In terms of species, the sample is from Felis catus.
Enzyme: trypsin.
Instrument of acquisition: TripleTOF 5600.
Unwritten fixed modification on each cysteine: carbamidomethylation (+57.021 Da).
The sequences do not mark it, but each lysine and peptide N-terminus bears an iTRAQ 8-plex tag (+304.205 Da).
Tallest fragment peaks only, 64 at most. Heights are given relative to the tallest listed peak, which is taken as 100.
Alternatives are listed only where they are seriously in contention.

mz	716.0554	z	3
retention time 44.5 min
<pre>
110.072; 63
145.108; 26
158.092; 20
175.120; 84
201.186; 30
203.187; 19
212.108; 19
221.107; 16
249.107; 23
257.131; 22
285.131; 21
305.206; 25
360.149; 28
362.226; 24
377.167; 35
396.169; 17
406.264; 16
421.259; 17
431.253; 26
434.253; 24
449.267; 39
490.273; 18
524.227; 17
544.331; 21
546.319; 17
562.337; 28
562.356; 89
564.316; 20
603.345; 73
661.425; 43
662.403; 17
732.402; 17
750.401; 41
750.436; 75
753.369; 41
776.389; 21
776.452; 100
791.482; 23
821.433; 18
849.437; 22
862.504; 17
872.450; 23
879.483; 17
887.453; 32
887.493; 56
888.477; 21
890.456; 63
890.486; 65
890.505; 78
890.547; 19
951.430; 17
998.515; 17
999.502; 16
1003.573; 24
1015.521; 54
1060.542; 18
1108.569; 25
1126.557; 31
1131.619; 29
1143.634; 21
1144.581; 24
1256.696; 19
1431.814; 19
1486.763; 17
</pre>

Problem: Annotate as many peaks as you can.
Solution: 175.120 [y1+ +R]; 603.345 [y5+]; 750.401 [y6+ +F]; 1015.521 [y8+ +QH]; 1256.696 [y10+ +IQ]; 849.437 [y14++]; 449.267 [b2+ +GS]; 562.356 [b3+ +L]; 661.425 [b4+ +V]; 776.452 [b5+ +D]; 890.486 [b6+ +N]; 1003.573 [b7+ +I]; 1131.619 [b8+ +Q]; 158.092 [y1-NH3+]; 360.149 [y3-NH3+]; 732.402 [y6-H2O+]; 998.515 [y8-NH3+]; 1126.557 [y9-NH3+]; 431.253 [b2-H2O+]; 544.331 [b3-H2O+]; 110.072 [imm H]

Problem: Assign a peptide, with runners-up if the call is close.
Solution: GSLVDNIQQHFLLSDR
Conf.: 99%

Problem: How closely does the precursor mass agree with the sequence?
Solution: Using the theoretical m/z of 716.0568, one obtains an error of -1.9 ppm.

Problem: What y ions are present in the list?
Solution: y1, y5, y6, y8, y10 and y14.

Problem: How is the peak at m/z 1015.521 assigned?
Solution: m/z 1015.521 is y8+: the last 8 residues (QHFLLSDR), charge 1+.